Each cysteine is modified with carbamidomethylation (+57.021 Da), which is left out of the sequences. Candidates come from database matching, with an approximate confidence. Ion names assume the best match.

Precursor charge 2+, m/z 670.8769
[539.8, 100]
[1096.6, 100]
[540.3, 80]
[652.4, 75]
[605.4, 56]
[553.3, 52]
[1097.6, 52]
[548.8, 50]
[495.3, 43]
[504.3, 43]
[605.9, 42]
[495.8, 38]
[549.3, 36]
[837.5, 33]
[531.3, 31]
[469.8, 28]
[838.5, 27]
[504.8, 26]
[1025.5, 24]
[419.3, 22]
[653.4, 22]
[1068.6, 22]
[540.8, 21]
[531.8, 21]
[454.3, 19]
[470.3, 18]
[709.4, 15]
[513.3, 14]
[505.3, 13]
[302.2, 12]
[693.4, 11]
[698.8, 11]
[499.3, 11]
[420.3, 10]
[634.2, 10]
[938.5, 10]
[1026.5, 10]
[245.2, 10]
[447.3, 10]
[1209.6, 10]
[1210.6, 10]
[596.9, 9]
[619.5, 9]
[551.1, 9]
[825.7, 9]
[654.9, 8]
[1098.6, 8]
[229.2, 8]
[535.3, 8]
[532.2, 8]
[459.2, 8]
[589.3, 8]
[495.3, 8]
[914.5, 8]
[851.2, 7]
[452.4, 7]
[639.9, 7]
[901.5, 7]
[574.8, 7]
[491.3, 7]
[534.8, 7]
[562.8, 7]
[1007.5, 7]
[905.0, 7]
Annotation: 245.2 y(2), 504.3 y(5), 454.3 b(4), 553.3 b(5), 652.4 b(6), 709.4 b(7), 837.5 b(8), 419.3 b(8)(2+), 938.5 b(9), 469.8 b(9)(2+), 1025.5 b(10), 513.3 b(10)(2+), 1096.6 b(11), 548.8 b(11)(2+), 1209.6 b(12), 605.4 b(12)(2+), 535.3 b(5)-H2O, 1007.5 b(10)-H2O, 1068.6 a(11), 653.4 b(6) M+1, 1026.5 b(10) M+1, 1097.6 b(11) M+1
Match: ARPEVVGQTSALL (99%)
PTMs: none | Monoisotopic mass: 1339.7460 Da | Intensity explained: 48% | From protein: Retinol-binding protein 3 (RBP3, P10745) | Measured neutral mass: 1339.739 Da | Residues the ladder does not order: A1-E4

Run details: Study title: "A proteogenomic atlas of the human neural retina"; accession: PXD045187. Origin (species): Homo sapiens. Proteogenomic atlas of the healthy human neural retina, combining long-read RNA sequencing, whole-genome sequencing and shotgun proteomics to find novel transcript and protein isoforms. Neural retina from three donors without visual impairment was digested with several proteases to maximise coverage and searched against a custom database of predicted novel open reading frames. Sample details: material: neural retina; clinical group: healthy (no visual impairment). The protein sample was treated with chymotrypsin for digestion. Run on timsTOF Pro 2. Expect fragment mass errors of up to 0.5 m/z.